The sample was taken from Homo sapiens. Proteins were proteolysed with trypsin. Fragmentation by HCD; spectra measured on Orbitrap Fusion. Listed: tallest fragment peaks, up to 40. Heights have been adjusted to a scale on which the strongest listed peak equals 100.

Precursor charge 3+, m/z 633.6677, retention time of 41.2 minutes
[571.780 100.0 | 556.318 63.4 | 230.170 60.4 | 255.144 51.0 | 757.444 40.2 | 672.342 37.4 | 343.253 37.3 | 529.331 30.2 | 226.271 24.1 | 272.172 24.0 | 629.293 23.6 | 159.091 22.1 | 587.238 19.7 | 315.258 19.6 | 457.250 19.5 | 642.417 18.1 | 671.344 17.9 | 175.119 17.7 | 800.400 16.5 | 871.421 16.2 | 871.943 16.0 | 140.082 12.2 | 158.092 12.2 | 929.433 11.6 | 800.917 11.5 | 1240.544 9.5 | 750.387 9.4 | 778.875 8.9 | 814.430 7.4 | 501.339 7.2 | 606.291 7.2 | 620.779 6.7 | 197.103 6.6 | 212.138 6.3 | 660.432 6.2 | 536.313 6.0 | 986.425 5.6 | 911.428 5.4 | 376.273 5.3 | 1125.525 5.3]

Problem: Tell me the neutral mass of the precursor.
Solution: Taking the proton mass 1.00728 off the m/z and then multiplying by 3 gives 1897.981 Da.

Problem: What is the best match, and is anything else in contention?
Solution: [TMT6plex]-IWLN[Deamidated]GREEDVGQPR [99%]

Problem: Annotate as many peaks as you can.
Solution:
m/z 158.092: y1-NH3
m/z 159.091: W immonium
m/z 175.119: y1
m/z 230.170: tag ion
m/z 255.144: y2-NH3
m/z 272.172: y2
m/z 315.258: a1
m/z 343.253: b1
m/z 457.250: y4
m/z 501.339: a2
m/z 529.331: b2
m/z 556.318: y5
m/z 571.780: y10 2+
m/z 620.779: y11-NH3 2+
m/z 629.293: y11 2+
m/z 642.417: b3
m/z 671.344: y6
m/z 672.342: b9 2+
m/z 750.387: b11 2+
m/z 757.444: b4
m/z 778.875: y13 2+
m/z 911.428: y8-H2O
m/z 929.433: y8
m/z 1125.525: y10-NH3
m/z 1240.544: y11-NH3

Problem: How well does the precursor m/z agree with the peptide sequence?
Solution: Theory gives m/z 633.6689; the error is then -1.9 ppm.

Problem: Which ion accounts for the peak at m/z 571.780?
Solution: m/z 571.780 is labelled y10 2+, which refers to the last 10 residues (GREEDVGQPR), charge 2+.